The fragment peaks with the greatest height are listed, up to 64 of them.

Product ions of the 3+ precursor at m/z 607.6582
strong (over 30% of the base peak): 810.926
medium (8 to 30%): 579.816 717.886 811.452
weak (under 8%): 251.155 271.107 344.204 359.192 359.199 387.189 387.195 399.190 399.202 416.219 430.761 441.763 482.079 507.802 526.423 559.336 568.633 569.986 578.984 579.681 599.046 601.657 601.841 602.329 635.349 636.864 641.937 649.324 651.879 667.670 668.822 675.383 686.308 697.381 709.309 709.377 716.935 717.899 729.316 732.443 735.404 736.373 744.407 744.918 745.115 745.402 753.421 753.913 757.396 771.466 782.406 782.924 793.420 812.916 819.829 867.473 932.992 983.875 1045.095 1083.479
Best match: SLGEYLFERLTLKHD
Confidence in the match: 99%
Competing matches: none
Formula: C83H129N21O25; Theoretical neutral mass: 1819.9468 Da; Bond coverage: 8 of 14; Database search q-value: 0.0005; Measured neutral mass: 1819.953 Da; Order not shown by the fragments: Y5-L6, F7-E8, R9-L12, H14-D15
Annotation: 810.926 y13++, 579.816 y9++, 717.886 y11++, 867.473 y14++, 441.763 y7++, 601.657 precursor-H2O+++, 709.377 y6-NH3, 359.192 a4, 271.107 y2, 387.189 b4, 399.202 y3, 782.406 y12++

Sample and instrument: Source species: Mus musculus. Conditions of this sample: material: liver; extract: endogenous peptide extract. No digest: the peptides were measured without adding a protease. Mass spectrometer: timsTOF HT.